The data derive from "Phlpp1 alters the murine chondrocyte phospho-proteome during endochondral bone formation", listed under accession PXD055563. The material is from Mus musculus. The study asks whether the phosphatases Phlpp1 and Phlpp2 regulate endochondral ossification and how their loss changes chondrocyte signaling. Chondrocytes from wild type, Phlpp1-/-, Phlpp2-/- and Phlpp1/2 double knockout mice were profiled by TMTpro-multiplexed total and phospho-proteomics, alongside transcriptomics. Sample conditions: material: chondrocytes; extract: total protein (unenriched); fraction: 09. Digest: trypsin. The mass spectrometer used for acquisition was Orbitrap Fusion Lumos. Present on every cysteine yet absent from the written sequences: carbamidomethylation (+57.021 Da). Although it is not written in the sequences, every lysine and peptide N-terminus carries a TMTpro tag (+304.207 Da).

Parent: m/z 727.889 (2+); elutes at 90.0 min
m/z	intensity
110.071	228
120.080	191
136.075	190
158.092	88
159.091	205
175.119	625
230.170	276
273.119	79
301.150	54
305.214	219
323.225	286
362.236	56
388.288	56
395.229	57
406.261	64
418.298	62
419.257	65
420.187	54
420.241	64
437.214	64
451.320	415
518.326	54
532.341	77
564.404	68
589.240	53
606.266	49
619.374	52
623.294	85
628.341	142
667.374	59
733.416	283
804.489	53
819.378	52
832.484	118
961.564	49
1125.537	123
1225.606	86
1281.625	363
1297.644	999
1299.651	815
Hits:
1. GGLSNVWFDR (0.99)
PTMs: only the fixed ones | Chemical formula: C60[13C]7H100N16[15N]2O18 | Theoretical neutral mass: 1453.7639 Da | Explained intensity: 35% | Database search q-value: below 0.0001 | Protein: Lysophospholipase-like protein 1 (Lyplal1, Q3UFF7) | Location: 72-81 | Organism: Mus musculus | Neutral mass: 1453.763 Da | Order not shown by the fragments: F8-D9
Explained peaks:
| m/z | ion |
|---|---|
| 120.080 | imm. F |
| 158.092 | y1-17 |
| 159.091 | imm. W |
| 175.119 | y1 |
| 273.119 | y2-17 |
| 301.150 | internal SNV |
| 305.214 | whole tag |
| 362.236 | b1 |
| 419.257 | b2 |
| 420.187 | y3-17 |
| 437.214 | y3 |
| 532.341 | b3 |
| 606.266 | y4-17 |
| 619.374 | b4 |
| 623.294 | y4 |
| 733.416 | b5 |
| 804.489 | a6 |
| 819.378 | y6-17 |
| 832.484 | b6 |